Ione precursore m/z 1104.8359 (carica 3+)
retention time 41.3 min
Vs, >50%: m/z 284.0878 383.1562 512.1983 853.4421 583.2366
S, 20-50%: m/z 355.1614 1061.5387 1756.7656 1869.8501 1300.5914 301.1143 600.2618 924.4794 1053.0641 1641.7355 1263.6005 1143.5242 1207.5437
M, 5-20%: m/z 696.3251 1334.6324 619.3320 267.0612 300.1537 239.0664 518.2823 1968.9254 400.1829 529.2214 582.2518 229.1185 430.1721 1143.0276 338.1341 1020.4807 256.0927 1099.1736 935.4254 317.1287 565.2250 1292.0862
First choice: QD[Carbamidomethyl]VEALWENMAVIDC[Carbamidomethyl]FASDHAPHTLEEK (confidence 0.65)
Assignments: 229.1185: internal-VE; 284.0878: b2-NH3; 300.1537: internal-VEA; 301.1143: b2; 317.1287: internal-NMA; 383.1562: b3-NH3; 400.1829: b3; 430.1721: internal-WEN; 512.1983: b4-NH3; 518.2823: y4; 529.2214: b4; 582.2518: b5-H2O; 583.2366: b5-NH3; 600.2618: b5; 619.3320: y5; 696.3251: b6-NH3; 853.4421: y7; 924.4794: y8; 935.4254: y16++; 1020.4807: y18++; 1061.5387: y9; 1099.1736: precursor-NH3+++; 1143.0276: y20++; 1143.5242: y20++ isotope; 1207.5437: y21++; 1263.6005: y11; 1300.5914: y22++; 1334.6324: y12; 1641.7355: y14; 1756.7656: y15; 1869.8501: y16; 1968.9254: y17

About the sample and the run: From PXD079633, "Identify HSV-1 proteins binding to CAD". Source species: Homo sapiens. Sample details: strain: HEK293T; material: cell lysate; genotype: overexpression of Flag-tagged CAD; treatment: HSV-1 infection. Digestion: trypsin. Instrument: Q Exactive (fragmentation by HCD).